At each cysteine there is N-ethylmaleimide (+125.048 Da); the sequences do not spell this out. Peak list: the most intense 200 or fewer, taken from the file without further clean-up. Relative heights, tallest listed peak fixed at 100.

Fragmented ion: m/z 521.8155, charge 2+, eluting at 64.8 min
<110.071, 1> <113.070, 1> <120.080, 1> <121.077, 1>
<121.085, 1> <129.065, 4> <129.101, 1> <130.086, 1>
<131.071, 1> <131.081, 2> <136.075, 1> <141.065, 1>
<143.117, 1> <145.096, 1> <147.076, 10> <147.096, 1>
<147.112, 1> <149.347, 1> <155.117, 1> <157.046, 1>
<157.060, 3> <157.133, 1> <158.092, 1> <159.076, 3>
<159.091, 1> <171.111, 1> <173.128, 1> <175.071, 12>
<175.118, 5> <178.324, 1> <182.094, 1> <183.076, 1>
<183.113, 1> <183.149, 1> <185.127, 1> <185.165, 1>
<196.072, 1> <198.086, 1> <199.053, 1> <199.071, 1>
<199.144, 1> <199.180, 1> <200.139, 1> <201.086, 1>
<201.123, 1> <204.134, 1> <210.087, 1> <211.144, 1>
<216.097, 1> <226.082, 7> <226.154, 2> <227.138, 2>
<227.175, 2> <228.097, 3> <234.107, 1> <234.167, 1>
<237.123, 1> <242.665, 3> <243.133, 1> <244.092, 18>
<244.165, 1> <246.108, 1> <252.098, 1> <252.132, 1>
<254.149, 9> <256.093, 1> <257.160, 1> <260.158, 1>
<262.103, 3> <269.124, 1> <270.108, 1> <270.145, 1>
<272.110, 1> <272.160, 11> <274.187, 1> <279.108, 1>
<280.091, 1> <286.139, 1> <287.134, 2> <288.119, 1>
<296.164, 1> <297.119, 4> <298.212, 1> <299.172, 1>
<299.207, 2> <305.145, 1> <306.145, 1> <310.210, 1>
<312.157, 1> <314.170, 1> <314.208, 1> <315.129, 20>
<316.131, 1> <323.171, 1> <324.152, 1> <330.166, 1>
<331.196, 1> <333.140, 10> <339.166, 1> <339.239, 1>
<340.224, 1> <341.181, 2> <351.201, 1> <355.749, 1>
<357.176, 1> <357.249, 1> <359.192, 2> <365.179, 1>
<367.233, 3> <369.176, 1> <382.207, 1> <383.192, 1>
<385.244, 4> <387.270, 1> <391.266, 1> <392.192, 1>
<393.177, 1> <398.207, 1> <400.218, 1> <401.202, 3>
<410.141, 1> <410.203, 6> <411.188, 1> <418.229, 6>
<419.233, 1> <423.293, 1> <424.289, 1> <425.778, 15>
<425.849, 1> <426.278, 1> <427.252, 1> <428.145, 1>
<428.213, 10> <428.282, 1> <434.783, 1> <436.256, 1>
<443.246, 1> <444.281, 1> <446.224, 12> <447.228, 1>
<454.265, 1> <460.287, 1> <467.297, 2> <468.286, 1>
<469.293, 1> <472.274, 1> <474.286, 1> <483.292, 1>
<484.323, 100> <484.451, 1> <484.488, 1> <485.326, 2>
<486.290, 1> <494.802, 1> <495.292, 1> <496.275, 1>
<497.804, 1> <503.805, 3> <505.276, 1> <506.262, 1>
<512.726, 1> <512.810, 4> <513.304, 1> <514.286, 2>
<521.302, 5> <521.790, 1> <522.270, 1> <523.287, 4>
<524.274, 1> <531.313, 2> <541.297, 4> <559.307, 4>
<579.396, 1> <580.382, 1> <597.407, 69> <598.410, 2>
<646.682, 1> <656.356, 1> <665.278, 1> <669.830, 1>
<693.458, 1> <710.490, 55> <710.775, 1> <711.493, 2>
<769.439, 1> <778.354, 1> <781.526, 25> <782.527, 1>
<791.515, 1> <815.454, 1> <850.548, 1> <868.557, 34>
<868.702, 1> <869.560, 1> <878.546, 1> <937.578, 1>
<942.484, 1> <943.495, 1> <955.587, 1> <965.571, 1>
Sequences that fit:
- SSSAILPLVR: tentative
- SSSALLPLVR: tentative
The I/L forms fit the peaks equally well.
Fragment annotation for the leading candidate:
175.118: y(1) +R
274.187: y(2) +V
387.270: y(3) +L
484.323: y(4) +P
597.407: y(5) +L
299.207: y(5)²⁺
710.490: y(6) +I
355.749: y(6)²⁺
781.526: y(7) +A
391.266: y(7)²⁺
868.557: y(8) +S
434.783: y(8)²⁺
955.587: y(9) +S
175.071: b(2) +SS
262.103: b(3) +S
333.140: b(4) +A
446.224: b(5) +I
559.307: b(6) +L
656.356: b(7) +P
769.439: b(8) +L
158.092: y(1)-NH3
257.160: y(2)-NH3
467.297: y(4)-NH3
580.382: y(5)-NH3
693.458: y(6)-NH3
850.548: y(8)-H2O
425.778: y(8)-H2O²⁺
937.578: y(9)-H2O
469.293: y(9)-H2O²⁺
157.060: b(2)-H2O
244.092: b(3)-H2O
315.129: b(4)-H2O
428.213: b(5)-H2O
541.297: b(6)-H2O
147.076: a(2)
234.107: a(3)
305.145: a(4)
418.229: a(5)
531.313: a(6)
512.810: parent-H2O²⁺
513.304: parent-NH3²⁺
131.081: internal-SA-CO
141.065: internal-SA-H2O
157.133: internal-AI-CO
159.076: internal-SA
183.149: internal-LP-CO
185.127: internal-AI
199.180: internal-IL-CO
211.144: internal-LP
227.175: internal-IL
228.097: internal-SSA-H2O
246.108: internal-SSA
254.149: internal-SAI-H2O
272.160: internal-SAI
298.212: internal-AIL
310.210: internal-PLV
359.192: internal-SSAI
385.244: internal-SAIL
423.293: internal-LPLV
306.145: a(4) M+1
316.131: b(4)-H2O M+1
419.233: a(5) M+1
426.278: y(8)-H2O²⁺ M+1
447.228: b(5) M+1
485.326: y(4) M+1
598.410: y(5) M+1
711.493: y(6) M+1
782.527: y(7) M+1
869.560: y(8) M+1

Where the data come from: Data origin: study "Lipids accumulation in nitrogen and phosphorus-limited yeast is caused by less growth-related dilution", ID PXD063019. Organisms in this study: Yarrowia lipolytica and Rhodotorula toruloides. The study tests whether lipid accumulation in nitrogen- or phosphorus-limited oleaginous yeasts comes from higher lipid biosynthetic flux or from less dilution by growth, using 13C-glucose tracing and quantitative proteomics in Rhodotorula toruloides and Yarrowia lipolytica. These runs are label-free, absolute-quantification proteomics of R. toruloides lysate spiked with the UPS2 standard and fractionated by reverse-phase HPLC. Recorded for this sample: strain: IFO0880; material: cells; method: label-free data-dependent acquisition, Orbitrap Fusion Lumos. Protease used: trypsin. Fragmentation: HCD.